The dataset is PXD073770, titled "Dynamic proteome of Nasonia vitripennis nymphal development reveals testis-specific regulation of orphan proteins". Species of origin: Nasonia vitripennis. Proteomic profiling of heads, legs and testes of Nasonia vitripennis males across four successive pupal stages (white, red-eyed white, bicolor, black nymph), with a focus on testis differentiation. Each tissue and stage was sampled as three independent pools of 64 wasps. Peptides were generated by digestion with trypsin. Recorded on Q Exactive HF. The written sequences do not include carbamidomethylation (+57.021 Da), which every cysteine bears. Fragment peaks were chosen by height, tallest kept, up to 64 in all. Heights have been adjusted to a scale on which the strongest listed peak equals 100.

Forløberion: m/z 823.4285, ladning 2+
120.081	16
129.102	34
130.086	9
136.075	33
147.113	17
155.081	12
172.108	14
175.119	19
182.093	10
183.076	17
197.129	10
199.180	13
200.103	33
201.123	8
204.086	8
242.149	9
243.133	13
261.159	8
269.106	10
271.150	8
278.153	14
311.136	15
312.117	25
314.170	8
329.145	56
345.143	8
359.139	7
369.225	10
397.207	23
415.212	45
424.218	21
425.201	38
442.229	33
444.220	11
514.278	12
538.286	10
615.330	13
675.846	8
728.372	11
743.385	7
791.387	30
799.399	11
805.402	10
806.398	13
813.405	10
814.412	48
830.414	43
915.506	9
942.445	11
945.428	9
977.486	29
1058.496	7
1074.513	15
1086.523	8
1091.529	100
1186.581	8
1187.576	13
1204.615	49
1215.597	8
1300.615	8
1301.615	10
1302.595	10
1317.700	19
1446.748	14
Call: QAELINFSQTVHMK, probability 0.90
Mods: none | Monoisotopic mass: 1644.8294 Da | Bond coverage: 12 of 13 | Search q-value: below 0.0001 | Stretches of unproven order: Q1-A2
Fragment annotation:
* 120.081 = F immonium
* 129.102 = y1-H2O
* 130.086 = y1-NH3
* 147.113 = y1
* 172.108 = a2
* 182.093 = b2-H2O
* 183.076 = b2-NH3
* 200.103 = b2
* 201.123 = internal-TV
* 243.133 = internal-EL
* 269.106 = internal-HM
* 278.153 = y2
* 311.136 = b3-H2O
* 312.117 = b3-NH3
* 314.170 = internal-AEL
* 329.145 = b3
* 415.212 = y3
* 424.218 = b4-H2O
* 425.201 = b4-NH3
* 442.229 = b4
* 514.278 = y4
* 538.286 = b5-NH3
* 615.330 = y5
* 675.846 = b12-H2O 2+
* 743.385 = y6
* 799.399 = b7-NH3
* 814.412 = precursor-H2O 2+
* 830.414 = y7
* 977.486 = y8
* 1091.529 = y9
* 1187.576 = y10-NH3
* 1204.615 = y10
* 1317.700 = y11
* 1446.748 = y12